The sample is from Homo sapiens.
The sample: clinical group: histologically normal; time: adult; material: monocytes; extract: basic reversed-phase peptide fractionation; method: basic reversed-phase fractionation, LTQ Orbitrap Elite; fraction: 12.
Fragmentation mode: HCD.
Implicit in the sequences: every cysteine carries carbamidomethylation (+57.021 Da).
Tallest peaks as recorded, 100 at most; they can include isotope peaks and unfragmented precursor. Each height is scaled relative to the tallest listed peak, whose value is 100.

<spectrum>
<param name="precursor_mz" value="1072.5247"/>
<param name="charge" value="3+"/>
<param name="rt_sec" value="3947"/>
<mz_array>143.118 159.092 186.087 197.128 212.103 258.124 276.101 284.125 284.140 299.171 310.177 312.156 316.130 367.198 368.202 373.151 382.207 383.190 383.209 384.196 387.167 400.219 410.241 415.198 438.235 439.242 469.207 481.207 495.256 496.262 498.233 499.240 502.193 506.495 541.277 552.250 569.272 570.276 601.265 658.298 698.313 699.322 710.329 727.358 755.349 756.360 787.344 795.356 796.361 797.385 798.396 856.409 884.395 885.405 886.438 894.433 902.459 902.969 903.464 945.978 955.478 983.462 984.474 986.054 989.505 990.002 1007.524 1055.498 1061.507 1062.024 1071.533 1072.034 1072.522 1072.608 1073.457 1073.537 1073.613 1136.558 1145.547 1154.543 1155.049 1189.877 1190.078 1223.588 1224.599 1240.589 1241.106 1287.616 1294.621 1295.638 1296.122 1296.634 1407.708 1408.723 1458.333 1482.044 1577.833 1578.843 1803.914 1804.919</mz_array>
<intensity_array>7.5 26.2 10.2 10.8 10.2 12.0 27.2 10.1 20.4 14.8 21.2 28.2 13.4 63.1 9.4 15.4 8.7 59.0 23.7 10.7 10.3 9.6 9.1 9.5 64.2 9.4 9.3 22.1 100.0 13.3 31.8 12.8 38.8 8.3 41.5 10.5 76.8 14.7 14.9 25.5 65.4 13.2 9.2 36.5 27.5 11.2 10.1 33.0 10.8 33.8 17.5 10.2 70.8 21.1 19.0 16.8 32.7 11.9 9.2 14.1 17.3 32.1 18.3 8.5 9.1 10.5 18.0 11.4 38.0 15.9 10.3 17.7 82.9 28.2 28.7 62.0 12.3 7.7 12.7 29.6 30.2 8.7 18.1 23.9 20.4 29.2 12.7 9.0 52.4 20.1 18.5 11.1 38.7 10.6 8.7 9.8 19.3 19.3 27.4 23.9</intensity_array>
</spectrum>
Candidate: [Gln->pyro-Glu]-QVVGAGLQTAGESGSSPEGLLASELVHRPEPC - near certain, 99%
Mods: cyclisation to pyroglutamate on the N-terminus
Formula: C136H219N39O49S
Share of listed intensity explained: 47%
Cleavages seen: 22 of 31
Observed mass: 3214.552 Da
Stretches of unproven order: Q1-V3, L7-Q8, G11-E12, S13-G14, P17-E18, G19-L20, P29-E30, P31-C32
Fragment ions: 186.087 is internal-GAG | 276.101 is y2 | 284.125 is internal-PEG | 299.171 is internal-GLQ | 310.177 is b3 | 367.198 is b4 | 368.202 is b4 13C | 400.219 is internal-GLQT | 410.241 is a5 | 438.235 is b5 | 439.242 is b5 13C | 495.256 is b6 | 496.262 is b6 13C | 502.193 is y4 | 658.298 is y5 | 795.356 is y6 | 796.361 is y6 13C | 894.433 is y7 | 902.459 is y16++ | 945.978 is y17++ | 989.505 is y18++ | 990.002 is y18++ 13C | 1007.524 is y8 | 1061.507 is y20++ | 1072.522 is parent+++ | 1136.558 is y9 | 1145.547 is y22-H2O++ | 1154.543 is y22++ | 1155.049 is y22++ 13C | 1190.078 is y23++ | 1223.588 is y10 | 1224.599 is y10 13C | 1240.589 is y24++ | 1294.621 is y11 | 1296.122 is y25-NH3++ | 1296.634 is y25-NH3++ 13C | 1407.708 is y12 | 1408.723 is y12 13C | 1577.833 is y14 | 1578.843 is y14 13C | 1803.914 is y16 | 1804.919 is y16 13C